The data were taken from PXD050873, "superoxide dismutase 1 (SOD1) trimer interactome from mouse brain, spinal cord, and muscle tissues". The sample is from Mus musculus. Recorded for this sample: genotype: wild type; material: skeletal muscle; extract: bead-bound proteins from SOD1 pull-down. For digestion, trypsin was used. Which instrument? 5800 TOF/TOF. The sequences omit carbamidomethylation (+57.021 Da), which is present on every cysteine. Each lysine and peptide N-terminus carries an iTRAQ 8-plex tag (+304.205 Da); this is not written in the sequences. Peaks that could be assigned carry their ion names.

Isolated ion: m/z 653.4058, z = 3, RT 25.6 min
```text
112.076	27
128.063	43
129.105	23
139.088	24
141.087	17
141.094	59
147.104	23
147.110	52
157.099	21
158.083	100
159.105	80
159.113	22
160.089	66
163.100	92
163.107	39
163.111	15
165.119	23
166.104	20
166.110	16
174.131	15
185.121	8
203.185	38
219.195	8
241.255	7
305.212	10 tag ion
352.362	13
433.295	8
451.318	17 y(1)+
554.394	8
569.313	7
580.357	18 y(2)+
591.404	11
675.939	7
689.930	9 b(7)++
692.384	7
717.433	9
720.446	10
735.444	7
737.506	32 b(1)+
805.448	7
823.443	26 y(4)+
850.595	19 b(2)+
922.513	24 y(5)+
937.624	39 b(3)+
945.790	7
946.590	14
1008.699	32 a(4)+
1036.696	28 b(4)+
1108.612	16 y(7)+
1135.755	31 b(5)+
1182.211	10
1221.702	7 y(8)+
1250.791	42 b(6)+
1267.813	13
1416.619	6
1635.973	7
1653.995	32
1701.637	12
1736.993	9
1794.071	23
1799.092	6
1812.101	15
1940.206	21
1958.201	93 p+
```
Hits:
1) KLSVVDQEK 99%
Elemental formula: C66[13C]21H152N21[15N]3O25; Calculated monoisotopic mass: 1957.1976 Da; Precursor error: -1.0 ppm; Cleavages seen: 8 of 8; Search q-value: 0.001; Precursor neutral mass: 1957.196 Da; Stretches of unproven order: none